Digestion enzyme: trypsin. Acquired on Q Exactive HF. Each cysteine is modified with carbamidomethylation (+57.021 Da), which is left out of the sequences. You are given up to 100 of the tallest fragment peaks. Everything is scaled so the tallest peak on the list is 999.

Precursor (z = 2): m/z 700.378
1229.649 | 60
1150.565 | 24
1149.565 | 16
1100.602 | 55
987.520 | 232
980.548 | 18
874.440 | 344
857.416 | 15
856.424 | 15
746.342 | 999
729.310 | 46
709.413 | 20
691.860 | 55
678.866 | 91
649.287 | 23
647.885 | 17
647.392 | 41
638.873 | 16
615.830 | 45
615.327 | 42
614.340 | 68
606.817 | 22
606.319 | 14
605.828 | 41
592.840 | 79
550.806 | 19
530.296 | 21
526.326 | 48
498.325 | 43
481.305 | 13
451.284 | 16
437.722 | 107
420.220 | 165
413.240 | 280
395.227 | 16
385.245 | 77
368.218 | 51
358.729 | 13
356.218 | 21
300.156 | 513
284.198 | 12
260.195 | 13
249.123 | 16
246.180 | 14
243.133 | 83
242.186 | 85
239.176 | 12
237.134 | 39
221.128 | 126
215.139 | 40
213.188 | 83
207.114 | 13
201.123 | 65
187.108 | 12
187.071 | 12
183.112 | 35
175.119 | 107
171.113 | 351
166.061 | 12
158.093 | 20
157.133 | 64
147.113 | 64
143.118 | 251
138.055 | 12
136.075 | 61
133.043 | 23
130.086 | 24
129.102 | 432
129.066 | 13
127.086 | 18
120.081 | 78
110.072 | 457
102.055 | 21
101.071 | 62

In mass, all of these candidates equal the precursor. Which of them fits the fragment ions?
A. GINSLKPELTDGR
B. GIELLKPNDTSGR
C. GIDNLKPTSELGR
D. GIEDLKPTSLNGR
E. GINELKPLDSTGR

Answer: B
Compare the matched b and y ions: 4 for A, 16 for B, 4 for C, 7 for D and 6 for E.

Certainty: 99%
Fragment matches: 746.342 [y7+]; 300.156 [b3+]; 171.113 [b2+]; 874.440 [y8+]; 413.240 [b4+]; 143.118 [a2+]; 987.520 [y9+]; 420.220 [y4+]; 175.119 [y1+]; 437.722 [y8++]; 242.186 [int LK]; 243.133 [int IE]; 385.245 [a4+]; 1229.649 [y11+]; 691.860 [parent-NH3++]; 1100.602 [y10+]; 526.326 [b5+]; 729.310 [y7-NH3+]; 615.830 [y11++ 13C]; 498.325 [a5+]; 615.327 [y11++]; 215.139 [int IE-CO]; 649.287 [y6+]; 606.817 [y11-NH3++]; 356.218 [int IEL]; 102.055 [imm(E)]; 158.093 [y1-NH3+]; 550.806 [y10++]; 980.548 [b9+]; 395.227 [b4-H2O+]; 856.424 [y8-H2O+]; 857.416 [y8-NH3+]; 606.319 [y11-H2O++]